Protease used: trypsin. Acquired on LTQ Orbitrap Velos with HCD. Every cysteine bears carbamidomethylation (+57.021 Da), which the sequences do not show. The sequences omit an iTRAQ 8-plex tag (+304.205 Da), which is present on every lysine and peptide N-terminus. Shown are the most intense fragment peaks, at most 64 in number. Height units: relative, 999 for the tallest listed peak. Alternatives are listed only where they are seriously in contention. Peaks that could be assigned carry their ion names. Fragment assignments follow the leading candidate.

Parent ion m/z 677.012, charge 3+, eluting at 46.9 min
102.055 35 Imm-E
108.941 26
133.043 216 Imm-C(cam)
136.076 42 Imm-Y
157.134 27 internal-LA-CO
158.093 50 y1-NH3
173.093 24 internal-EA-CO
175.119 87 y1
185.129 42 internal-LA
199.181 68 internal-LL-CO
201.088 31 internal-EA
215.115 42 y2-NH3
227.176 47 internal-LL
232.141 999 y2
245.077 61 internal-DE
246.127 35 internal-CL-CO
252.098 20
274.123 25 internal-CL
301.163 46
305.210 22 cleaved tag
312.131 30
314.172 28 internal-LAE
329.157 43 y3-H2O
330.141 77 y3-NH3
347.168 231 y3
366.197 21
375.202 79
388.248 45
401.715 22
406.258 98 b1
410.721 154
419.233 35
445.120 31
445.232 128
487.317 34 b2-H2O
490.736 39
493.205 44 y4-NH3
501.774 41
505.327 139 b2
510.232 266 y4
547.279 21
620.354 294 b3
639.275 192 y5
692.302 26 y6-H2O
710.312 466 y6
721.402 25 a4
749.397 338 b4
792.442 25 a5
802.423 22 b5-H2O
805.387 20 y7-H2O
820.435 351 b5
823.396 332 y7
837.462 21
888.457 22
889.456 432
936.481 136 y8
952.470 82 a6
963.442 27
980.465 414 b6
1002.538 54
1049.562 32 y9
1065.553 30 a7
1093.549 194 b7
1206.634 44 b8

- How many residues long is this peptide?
  Residues: 15.

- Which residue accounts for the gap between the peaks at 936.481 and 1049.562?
  The two peaks differ by 113.081; this matches leucine or isoleucine (L/I), residue mass 113.084.

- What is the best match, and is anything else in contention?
  TVDEACLLLAEYN[Deamidated]GR
How sure: 0.99
Competing matches: none

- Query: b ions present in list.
  b1, b2, b3, b4, b5, b6, b7 and b8.